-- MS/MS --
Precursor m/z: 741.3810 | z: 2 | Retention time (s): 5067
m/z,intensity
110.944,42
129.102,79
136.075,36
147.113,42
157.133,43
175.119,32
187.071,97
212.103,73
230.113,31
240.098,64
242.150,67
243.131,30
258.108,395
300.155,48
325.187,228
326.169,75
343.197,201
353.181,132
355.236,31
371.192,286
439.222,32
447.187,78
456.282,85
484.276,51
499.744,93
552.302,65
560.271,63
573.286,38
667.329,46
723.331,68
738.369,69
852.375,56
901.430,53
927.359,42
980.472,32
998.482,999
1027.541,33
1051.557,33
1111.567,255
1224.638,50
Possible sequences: {"EGAILPYADLYEK": "50%", "EGAILPYADIYEK": "50%"}
Peak identities, assuming the first: y1-H2O at 129.102, imm Y at 136.075, y1 at 147.113, b2 at 187.071, a3 at 230.113, b3-H2O at 240.098, int. GAI at 242.150, b3 at 258.108, int. ADL at 300.155, a4 at 343.197, b4-H2O at 353.181, int. GAIL at 355.236, b4 at 371.192, y3 at 439.222, int. PYAD at 447.187, a5 at 456.282, b5 at 484.276, y8²⁺ at 499.744, y4 at 552.302, int. PYADL at 560.271, y5 at 667.329, int. PYADLY at 723.331, y6 at 738.369, y7 at 901.430, y8-H2O at 980.472, y8 at 998.482, y9 at 1111.567

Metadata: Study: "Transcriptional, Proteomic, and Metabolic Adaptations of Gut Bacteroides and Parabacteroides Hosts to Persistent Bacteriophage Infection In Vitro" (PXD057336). Proteolysis: trypsin. The measurements used Orbitrap Exploris 480 as the mass spectrometer and HCD for fragmentation.